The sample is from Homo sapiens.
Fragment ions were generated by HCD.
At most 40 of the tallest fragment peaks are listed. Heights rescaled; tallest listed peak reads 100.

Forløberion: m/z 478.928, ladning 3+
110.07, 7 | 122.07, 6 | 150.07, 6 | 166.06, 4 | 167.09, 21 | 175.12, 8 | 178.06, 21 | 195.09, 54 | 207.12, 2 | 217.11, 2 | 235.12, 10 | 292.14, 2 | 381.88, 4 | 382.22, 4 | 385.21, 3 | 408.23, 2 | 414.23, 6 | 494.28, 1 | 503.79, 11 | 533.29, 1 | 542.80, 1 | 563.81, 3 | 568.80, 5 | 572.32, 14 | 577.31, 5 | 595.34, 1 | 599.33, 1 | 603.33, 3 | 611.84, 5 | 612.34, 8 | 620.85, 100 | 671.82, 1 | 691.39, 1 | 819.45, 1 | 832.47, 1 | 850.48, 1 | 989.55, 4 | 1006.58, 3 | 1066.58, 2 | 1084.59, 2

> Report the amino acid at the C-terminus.
Residue: arginine (R).

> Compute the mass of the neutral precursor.
1433.762 Da. Working: subtract the proton mass 1.00728 from the m/z, then multiply by 3.

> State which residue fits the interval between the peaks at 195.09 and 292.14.
The distance between the peaks is 97.05, which fits the residue mass of proline (P), 97.05.

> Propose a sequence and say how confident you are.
{"GHPHGLQITYRR": "99%"}

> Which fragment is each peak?
| m/z | ion |
|---|---|
| 620.85 | y10²⁺ |
| 195.09 | b2 |
| 167.09 | a2 |
| 572.32 | y9²⁺ |
| 503.79 | y8²⁺ |
| 235.12 | internal-HP |
| 175.12 | y1 |
| 612.34 | y10-NH3²⁺ |
| 110.07 | Imm-H |
| 414.23 | y10³⁺ |
| 577.31 | y4-H2O |
| 611.84 | y10-H2O²⁺ |
| 382.22 | y9³⁺ 13C |
| 989.55 | y8-NH3 |
| 381.88 | y9³⁺ |
| 563.81 | y9-NH3²⁺ |
| 1006.58 | y8 |
| 207.12 | internal-HP-CO |
| 292.14 | b3 |
| 595.34 | y4 |
| 819.45 | y6-NH3 |
| 533.29 | internal-PHGLQ |
| 691.39 | y5-NH3 |